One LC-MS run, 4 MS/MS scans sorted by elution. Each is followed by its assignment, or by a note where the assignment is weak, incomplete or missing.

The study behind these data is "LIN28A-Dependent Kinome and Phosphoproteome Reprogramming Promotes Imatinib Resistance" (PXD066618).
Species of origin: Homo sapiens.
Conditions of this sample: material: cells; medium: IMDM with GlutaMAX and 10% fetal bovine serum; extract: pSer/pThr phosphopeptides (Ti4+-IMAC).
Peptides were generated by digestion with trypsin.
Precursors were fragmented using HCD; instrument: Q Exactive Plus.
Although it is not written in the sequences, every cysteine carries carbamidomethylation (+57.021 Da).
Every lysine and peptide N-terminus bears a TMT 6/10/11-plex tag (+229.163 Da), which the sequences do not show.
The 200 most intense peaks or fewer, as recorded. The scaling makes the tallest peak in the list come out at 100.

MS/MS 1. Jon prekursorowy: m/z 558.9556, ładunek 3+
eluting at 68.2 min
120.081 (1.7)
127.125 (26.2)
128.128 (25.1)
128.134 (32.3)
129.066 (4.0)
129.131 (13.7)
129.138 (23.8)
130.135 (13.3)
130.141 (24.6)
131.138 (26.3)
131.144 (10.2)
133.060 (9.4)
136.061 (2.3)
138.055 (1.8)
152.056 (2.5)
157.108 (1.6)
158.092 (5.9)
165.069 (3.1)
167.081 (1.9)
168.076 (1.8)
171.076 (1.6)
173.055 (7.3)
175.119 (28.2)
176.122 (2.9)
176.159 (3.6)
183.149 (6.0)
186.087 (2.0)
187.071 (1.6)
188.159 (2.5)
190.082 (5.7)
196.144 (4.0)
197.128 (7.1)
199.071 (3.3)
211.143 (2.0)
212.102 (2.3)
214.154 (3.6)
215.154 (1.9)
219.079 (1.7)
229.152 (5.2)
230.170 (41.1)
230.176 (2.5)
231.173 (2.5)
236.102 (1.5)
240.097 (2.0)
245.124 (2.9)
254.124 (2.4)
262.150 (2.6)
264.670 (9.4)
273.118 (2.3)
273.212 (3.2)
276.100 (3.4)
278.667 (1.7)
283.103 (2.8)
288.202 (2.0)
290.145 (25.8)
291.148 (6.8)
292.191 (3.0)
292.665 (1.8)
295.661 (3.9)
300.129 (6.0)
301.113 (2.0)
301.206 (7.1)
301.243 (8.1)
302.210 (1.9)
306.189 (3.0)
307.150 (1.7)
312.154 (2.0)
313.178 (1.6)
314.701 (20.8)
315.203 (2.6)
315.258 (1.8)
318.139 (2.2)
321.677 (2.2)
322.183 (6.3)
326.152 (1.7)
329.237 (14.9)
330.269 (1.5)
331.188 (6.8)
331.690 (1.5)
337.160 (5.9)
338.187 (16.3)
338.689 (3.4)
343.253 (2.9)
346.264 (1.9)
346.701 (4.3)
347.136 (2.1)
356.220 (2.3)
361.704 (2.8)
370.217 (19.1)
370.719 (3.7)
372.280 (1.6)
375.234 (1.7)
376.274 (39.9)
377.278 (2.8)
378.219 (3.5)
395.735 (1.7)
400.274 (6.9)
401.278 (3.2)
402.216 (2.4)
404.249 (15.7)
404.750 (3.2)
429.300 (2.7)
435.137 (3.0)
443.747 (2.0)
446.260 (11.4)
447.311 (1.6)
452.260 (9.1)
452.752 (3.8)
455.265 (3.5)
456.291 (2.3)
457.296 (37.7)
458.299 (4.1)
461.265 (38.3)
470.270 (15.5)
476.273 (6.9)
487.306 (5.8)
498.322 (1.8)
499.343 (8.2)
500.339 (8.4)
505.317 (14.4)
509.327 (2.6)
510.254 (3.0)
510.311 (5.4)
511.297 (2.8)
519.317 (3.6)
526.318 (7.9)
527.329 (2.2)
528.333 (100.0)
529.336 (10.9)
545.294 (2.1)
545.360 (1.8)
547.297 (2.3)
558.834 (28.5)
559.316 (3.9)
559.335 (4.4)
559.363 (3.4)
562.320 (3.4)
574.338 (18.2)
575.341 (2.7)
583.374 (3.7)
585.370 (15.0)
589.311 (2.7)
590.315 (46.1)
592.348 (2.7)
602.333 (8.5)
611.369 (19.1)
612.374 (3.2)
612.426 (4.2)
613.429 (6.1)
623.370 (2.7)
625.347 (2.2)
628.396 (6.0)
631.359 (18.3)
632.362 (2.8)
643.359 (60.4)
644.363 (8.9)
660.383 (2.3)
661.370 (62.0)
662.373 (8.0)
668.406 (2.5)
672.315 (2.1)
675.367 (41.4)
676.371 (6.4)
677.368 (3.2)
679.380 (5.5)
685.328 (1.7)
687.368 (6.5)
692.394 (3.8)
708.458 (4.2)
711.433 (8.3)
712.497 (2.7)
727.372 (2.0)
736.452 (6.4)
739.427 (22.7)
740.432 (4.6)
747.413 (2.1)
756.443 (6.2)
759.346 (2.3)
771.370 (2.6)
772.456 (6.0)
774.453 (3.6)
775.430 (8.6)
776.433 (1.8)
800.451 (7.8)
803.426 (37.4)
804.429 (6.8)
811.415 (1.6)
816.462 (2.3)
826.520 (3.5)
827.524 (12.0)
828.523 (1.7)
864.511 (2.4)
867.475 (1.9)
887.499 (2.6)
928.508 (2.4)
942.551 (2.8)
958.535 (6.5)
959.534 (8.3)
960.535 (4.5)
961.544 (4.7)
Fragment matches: 528.333 is b3, 661.370 is y4-H3PO4, 675.367 is b4, 230.170 is intact tag, 376.274 is y1, 457.296 is b2, 803.426 is b5, 128.134 is reporter ion, 131.138 is reporter ion, 127.125 is reporter ion, 128.128 is reporter ion, 130.141 is reporter ion, 129.138 is reporter ion, 739.427 is b5-CH4SO, 611.369 is b4-CH4SO, 574.338 is y3-H2O, 329.237 is b1, 505.317 is y2, 129.131 is reporter ion, 130.135 is reporter ion, 529.336 is b3 iso1, 131.144 is reporter ion, 775.430 is a5, 500.339 is a3, 301.243 is a1, 662.373 is y4-H3PO4 iso1, 804.429 is b5 iso1, 331.188 is y4-H3PO4(2+), 676.371 is b4 iso1, 487.306 is y2-H2O, 740.432 is b5-CH4SO iso1, 458.299 is b2 iso1, 774.453 is y5-H3PO4, 677.368 is b4 iso2, 612.374 is b4-CH4SO iso1, 377.278 is y1 iso1, 429.300 is a2, 575.341 is y3-H2O iso1, 592.348 is y3, 231.173 is intact tag iso1, 759.346 is y4, 347.136 is internal QAM[+15.9949], 776.433 is a5 iso1, 331.690 is y4-H3PO4(2+) iso1
Possible identities: {"VQAM[+15.9949]QIS[+79.9663]SEK": "60%", "VQAM[+15.9949]QISS[+79.9663]EK": "35%"}
Too few site-determining ions to place the modification firmly.

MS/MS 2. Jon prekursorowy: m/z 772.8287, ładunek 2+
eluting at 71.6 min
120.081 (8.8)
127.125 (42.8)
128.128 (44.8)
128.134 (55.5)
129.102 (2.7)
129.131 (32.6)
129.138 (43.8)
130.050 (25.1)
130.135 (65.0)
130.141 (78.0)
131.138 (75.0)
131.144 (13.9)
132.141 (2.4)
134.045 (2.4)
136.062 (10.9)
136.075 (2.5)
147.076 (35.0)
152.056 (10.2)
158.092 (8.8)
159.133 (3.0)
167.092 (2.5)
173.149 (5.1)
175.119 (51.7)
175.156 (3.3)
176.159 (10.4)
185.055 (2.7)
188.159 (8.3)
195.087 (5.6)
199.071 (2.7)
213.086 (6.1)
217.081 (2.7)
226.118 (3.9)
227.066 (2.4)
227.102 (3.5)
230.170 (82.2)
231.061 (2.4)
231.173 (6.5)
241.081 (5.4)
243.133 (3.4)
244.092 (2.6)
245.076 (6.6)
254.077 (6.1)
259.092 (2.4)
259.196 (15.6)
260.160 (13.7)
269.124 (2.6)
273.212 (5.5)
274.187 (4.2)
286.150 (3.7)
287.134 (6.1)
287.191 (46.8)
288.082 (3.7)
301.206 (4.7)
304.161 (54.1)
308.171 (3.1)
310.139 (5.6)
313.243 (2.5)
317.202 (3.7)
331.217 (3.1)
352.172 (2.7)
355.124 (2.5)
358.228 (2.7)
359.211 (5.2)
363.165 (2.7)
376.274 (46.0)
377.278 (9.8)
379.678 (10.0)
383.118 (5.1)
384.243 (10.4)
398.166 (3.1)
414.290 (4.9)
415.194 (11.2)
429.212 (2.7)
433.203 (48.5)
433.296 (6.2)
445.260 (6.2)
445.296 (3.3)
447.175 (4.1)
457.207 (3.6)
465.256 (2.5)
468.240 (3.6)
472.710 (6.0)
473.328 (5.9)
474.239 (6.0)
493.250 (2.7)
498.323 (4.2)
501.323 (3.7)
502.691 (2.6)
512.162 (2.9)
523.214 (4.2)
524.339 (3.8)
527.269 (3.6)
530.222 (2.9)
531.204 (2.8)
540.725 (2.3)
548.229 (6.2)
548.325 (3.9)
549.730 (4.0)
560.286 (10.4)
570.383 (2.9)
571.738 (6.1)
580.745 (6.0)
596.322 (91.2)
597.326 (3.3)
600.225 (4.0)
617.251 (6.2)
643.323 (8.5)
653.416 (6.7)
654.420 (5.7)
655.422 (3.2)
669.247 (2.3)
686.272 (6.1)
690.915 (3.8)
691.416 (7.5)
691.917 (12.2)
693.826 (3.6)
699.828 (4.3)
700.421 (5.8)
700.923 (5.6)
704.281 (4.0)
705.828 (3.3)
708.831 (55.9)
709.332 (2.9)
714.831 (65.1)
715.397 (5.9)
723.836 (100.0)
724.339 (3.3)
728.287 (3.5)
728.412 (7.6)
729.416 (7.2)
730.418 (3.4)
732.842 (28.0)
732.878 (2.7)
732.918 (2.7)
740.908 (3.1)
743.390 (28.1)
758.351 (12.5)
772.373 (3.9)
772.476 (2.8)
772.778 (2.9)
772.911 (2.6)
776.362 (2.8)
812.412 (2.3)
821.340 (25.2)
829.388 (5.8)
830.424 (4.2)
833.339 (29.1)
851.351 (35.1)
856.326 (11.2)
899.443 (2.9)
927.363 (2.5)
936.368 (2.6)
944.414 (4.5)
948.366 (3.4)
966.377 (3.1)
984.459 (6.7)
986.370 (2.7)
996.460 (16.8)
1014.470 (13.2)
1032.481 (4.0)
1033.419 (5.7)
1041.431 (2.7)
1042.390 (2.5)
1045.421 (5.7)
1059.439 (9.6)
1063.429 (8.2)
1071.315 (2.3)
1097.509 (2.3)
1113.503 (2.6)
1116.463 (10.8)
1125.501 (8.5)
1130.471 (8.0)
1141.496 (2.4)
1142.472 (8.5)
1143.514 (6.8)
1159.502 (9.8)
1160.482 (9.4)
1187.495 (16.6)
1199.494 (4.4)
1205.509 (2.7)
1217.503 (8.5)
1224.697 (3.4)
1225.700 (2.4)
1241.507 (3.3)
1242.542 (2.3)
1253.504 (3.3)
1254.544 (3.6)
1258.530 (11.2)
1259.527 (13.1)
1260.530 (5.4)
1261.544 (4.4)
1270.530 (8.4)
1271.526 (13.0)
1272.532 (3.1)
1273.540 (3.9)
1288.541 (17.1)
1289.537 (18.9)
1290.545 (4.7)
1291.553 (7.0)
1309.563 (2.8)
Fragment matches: 723.836 is p-H3PO4(2+), 596.322 is b4, 230.170 is intact tag, 130.141 is reporter ion, 131.138 is reporter ion, 130.135 is reporter ion, 128.134 is reporter ion, 304.161 is y2, 175.119 is y1, 433.203 is y3, 287.191 is b1, 128.128 is reporter ion, 129.138 is reporter ion, 127.125 is reporter ion, 851.351 is y7-H3PO4, 129.131 is reporter ion, 743.390 is b5, 259.196 is a1, 131.144 is reporter ion, 1014.470 is b8-H3PO4, 415.194 is y3-H2O, 384.243 is b2, 1160.482 is y10-H3PO4, 158.092 is y1-NH3, 120.081 is immonium F, 1063.429 is y9-H3PO4, 1143.514 is b9-H3PO4, 231.173 is intact tag iso1, 617.251 is y5-H3PO4, 548.229 is y4, 287.134 is y2-NH3, 580.745 is y10-H3PO4(2+), 715.397 is a5, 310.139 is internal PPD, 830.424 is b6, 704.281 is y6-H3PO4, 286.150 is y2-H2O, 457.207 is internal PPDF, 597.326 is b4 iso1, 724.339 is p-H3PO4(2+) iso1, 966.377 is y8-H3PO4, 530.222 is y4-H2O, 899.443 is b7-H3PO4, 531.204 is y4-NH3, 132.141 is reporter ion iso1, 812.412 is b6-H2O
Possible identities: {"GPPDFSS[+79.9663]DEER": "98%"}
Elemental formula: C59[13C]4H95N15[15N]O27P; Theoretical neutral mass: 1543.6395 Da

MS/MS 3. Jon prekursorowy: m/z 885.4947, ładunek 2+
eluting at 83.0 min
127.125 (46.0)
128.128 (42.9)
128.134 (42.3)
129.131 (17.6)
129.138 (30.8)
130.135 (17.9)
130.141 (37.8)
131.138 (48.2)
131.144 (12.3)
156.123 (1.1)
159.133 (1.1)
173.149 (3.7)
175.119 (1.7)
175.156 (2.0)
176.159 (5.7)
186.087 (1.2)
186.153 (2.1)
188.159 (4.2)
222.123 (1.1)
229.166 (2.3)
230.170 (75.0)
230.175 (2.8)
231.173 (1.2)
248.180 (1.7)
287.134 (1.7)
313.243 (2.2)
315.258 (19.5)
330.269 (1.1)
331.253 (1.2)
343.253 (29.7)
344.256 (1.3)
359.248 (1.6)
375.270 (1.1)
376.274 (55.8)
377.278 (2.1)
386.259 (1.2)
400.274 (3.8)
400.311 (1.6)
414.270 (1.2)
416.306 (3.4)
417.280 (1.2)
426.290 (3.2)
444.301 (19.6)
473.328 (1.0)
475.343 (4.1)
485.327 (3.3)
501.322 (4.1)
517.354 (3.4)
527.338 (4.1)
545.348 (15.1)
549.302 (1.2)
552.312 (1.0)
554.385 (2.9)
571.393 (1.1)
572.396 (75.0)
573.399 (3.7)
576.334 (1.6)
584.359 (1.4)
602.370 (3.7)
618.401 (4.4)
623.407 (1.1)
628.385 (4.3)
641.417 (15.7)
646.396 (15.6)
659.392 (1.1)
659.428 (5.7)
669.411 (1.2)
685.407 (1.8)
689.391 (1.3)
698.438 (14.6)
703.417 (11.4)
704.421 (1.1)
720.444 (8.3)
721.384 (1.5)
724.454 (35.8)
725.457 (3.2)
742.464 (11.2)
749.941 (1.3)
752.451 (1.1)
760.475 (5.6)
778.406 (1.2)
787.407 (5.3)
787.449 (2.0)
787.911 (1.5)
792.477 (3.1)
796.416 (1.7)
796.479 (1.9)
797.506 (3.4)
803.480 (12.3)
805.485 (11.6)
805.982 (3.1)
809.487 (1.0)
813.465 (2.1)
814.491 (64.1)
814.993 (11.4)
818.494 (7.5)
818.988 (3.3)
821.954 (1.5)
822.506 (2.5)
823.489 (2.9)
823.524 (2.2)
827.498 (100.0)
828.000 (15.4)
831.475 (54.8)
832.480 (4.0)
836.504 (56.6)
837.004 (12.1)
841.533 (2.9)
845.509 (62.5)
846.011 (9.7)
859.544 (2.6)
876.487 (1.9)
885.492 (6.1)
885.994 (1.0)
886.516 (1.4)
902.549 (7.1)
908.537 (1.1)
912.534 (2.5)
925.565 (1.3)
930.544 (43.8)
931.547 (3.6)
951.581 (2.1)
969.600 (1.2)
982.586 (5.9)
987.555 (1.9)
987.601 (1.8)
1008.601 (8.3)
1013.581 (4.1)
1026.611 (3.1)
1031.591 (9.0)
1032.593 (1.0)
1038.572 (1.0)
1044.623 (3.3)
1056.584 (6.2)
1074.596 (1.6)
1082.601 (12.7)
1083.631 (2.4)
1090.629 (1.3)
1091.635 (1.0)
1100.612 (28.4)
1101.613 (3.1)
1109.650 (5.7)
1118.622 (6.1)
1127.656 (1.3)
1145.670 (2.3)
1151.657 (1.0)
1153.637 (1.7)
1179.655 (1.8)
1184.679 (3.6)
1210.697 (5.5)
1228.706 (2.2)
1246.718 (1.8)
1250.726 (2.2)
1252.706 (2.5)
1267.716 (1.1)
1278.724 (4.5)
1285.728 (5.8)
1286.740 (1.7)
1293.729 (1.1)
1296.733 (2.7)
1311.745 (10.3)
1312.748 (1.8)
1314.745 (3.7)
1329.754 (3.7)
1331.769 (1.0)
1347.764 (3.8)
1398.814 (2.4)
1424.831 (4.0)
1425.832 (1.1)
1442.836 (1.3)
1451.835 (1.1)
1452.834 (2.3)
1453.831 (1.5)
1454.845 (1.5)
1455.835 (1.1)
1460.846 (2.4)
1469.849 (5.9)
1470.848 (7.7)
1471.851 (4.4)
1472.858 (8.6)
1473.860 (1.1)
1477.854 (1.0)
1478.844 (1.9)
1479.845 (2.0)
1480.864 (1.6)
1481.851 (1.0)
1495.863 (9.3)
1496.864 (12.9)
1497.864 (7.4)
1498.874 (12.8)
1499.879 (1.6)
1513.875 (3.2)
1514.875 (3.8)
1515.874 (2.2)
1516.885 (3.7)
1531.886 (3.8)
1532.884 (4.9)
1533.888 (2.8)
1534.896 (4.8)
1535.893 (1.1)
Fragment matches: 572.396 is y3, 230.170 is intact tag, 836.504 is p-H3PO4(2+), 376.274 is y1, 831.475 is b6, 131.138 is reporter ion, 127.125 is reporter ion, 930.544 is b7, 128.128 is reporter ion, 128.134 is reporter ion, 130.141 is reporter ion, 129.138 is reporter ion, 343.253 is b1, 1100.612 is b9-H3PO4, 444.301 is b2, 315.258 is a1, 130.135 is reporter ion, 129.131 is reporter ion, 641.417 is y4-H3PO4, 646.396 is b4, 545.348 is b3, 803.480 is a6, 131.144 is reporter ion, 837.004 is p-H3PO4(2+) iso1, 703.417 is b5, 742.464 is y5-H3PO4, 1031.591 is b8, 902.549 is a7, 885.492 is p(2+), 618.401 is a4, 628.385 is b4-H2O, 1013.581 is b8-H2O, 475.343 is y2, 527.338 is b3-H2O, 832.480 is b6 iso1, 1329.754 is y11-H3PO4, 573.399 is y3 iso1, 931.547 is b7 iso1, 517.354 is a3, 416.306 is a2, 426.290 is b2-H2O, 1101.613 is b9-H3PO4 iso1, 1026.611 is y8-H3PO4, 841.533 is y6-H3PO4, 554.385 is y3-H2O, 1296.733 is b11-H3PO4, 912.534 is b7-H2O, 1228.706 is y10-H3PO4, 813.465 is b6-H2O, 377.278 is y1 iso1, 876.487 is p-H2O(2+), 685.407 is b5-H2O, 287.134 is internal TGQ, 359.248 is y1-NH3, 721.384 is y4-H2O, 1127.656 is y9-H3PO4, 344.256 is b1 iso1, 231.173 is intact tag iso1, 186.087 is internal GQ, 704.421 is b5 iso1, 1032.593 is b8 iso1, 885.994 is p(2+) iso1
Possible identities: {"LTTTGQVTS[+79.9663]PVK": "98%"}
Elemental formula: C69[13C]8H135N16[15N]2O26P; Theoretical neutral mass: 1768.9742 Da

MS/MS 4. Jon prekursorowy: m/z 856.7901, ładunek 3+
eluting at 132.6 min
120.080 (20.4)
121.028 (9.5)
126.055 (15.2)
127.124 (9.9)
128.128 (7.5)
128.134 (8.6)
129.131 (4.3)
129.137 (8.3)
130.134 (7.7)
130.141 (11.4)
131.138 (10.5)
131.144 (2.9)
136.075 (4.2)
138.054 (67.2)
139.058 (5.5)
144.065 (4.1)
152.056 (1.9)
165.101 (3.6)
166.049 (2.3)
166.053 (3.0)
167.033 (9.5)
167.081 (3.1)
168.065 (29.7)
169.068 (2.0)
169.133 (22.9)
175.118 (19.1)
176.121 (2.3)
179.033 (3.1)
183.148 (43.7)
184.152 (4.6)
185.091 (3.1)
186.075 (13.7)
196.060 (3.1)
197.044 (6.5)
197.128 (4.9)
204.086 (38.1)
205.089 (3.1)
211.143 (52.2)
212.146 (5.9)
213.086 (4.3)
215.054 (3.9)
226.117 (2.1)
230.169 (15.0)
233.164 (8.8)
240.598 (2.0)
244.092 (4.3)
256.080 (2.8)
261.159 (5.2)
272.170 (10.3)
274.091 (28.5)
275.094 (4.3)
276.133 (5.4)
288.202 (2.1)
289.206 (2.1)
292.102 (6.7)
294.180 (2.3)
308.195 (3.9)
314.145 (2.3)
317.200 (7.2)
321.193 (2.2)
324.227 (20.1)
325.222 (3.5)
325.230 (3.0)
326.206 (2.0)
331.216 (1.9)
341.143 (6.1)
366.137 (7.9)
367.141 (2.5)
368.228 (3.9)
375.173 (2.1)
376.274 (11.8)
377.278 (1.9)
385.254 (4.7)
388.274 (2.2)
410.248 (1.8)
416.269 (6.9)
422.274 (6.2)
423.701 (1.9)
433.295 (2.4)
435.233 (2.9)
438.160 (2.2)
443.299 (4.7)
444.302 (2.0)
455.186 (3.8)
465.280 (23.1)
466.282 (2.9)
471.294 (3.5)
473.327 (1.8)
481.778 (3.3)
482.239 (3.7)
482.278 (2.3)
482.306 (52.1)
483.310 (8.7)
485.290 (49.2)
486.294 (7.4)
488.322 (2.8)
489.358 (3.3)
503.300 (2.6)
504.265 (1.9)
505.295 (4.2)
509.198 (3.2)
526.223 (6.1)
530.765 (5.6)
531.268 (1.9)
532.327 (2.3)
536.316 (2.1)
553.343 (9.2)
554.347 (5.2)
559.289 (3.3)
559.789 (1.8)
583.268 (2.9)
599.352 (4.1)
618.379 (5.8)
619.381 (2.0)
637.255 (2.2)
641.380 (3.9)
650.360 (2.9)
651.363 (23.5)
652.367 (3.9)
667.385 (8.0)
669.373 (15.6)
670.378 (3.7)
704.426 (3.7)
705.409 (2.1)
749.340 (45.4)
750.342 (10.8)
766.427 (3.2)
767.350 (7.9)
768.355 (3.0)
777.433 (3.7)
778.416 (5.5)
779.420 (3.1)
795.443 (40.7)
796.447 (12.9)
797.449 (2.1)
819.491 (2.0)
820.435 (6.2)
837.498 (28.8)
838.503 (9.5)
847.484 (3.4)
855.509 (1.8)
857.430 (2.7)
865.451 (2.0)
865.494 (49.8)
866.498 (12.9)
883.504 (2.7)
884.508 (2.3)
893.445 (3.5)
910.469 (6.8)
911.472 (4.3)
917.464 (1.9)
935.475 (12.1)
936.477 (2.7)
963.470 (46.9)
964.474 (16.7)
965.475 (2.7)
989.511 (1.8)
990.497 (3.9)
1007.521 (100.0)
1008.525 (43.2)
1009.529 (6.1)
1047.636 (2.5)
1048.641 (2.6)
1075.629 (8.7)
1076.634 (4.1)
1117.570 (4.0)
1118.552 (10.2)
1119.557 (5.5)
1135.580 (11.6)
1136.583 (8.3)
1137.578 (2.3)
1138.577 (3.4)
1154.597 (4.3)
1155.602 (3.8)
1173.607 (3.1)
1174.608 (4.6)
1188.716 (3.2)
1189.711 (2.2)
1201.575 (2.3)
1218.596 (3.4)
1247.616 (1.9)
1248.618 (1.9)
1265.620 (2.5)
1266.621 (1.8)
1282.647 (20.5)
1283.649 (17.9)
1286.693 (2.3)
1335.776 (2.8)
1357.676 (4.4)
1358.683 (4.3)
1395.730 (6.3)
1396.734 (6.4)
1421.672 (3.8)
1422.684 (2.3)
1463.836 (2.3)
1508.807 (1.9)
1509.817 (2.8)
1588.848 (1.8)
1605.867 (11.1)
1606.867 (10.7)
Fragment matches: 1007.521 is y9, 211.143 is internal PL, 482.306 is y4, 865.494 is b7-H3PO4, 485.290 is b3-H3PO4, 963.470 is b7, 749.340 is b5-H2O, 183.148 is internal PL-CO, 1008.525 is y9 iso1, 795.443 is y7, 465.280 is y4-NH3, 169.133 is internal PV-CO, 1282.647 is y11, 120.080 is immonium F, 324.227 is internal PLL, 175.118 is y1, 1283.649 is y11 iso1, 964.474 is b7 iso1, 669.373 is b5-H3PO4, 230.169 is intact tag, 796.447 is y7 iso1, 866.498 is b7-H3PO4 iso1, 935.475 is a7, 1135.580 is y10, 130.141 is reporter ion, 1605.867 is y14, 750.342 is b5-H2O iso1, 1606.867 is y14 iso1, 131.138 is reporter ion, 1118.552 is y10-NH3, 127.124 is reporter ion, 553.343 is y5, 233.164 is internal LF-CO, 483.310 is y4 iso1, 1075.629 is b9-H3PO4, 128.134 is reporter ion, 1136.583 is y10 iso1, 129.137 is reporter ion, 667.385 is y6, 767.350 is b5, 130.134 is reporter ion, 128.128 is reporter ion, 486.294 is b3-H3PO4 iso1, 317.200 is b1, 416.269 is b2, 910.469 is y8, 1396.734 is y12 iso1, 1395.730 is y12, 341.143 is internal QPD, 1009.529 is y9 iso2, 526.223 is internal PDQNA, 212.146 is internal PL iso1, 778.416 is y7-NH3, 1119.557 is y10-NH3 iso1, 276.133 is internal FQ, 261.159 is internal LF, 554.347 is y5 iso1, 197.128 is internal PV, 385.254 is y3, 184.152 is internal PL-CO iso1, 911.472 is y8 iso1, 244.092 is internal DQ, 129.131 is reporter ion, 213.086 is internal PD, 599.352 is internal PLLFQ, 1076.634 is b9-H3PO4 iso1, 1117.570 is y10-H2O, 308.195 is internal PPI, 368.228 is y3-NH3, 990.497 is y9-NH3, 455.186 is internal PDQN, 670.378 is b5-H3PO4 iso1, 471.294 is internal PLLF, 893.445 is y8-NH3, 559.289 is y10-H2O(2+), 1188.716 is b10-H3PO4, 766.427 is b6-H3PO4, 185.091 is internal PS, 1173.607 is b9, 167.081 is internal PS-H2O, 779.420 is y7-NH3 iso1, 768.355 is b5 iso1, 325.230 is internal PLL iso1, 650.360 is y6-NH3, 583.268 is b3, 131.144 is reporter ion, 466.282 is y4-NH3 iso1, 1335.776 is b11-H3PO4, 1509.817 is y13 iso1, 936.477 is a7 iso1, 965.475 is b7 iso2, 1265.620 is y11-NH3, 1137.578 is y10 iso2, 294.180 is internal PVP, 314.145 is internal QNA, 1463.836 is b12-H3PO4, 1286.693 is b10, 176.121 is y1 iso1, 388.274 is a2, 1189.711 is b10-H3PO4 iso1, 289.206 is a1, 536.316 is y5-NH3, 797.449 is y7 iso2, 288.202 is y2, 226.117 is internal QP, 504.265 is y9(2+), 1508.807 is y13, 559.789 is y10-H2O(2+) iso1, 1266.621 is y11-NH3 iso1, 1588.848 is y14-NH3, 989.511 is y9-H2O
Possible identities: {"SVS[+79.9663]PSPVPLLFQPDQNAPPIR": "99%"}
Elemental formula: C111[13C]4H184N28[15N]O35P; Theoretical neutral mass: 2567.3352 Da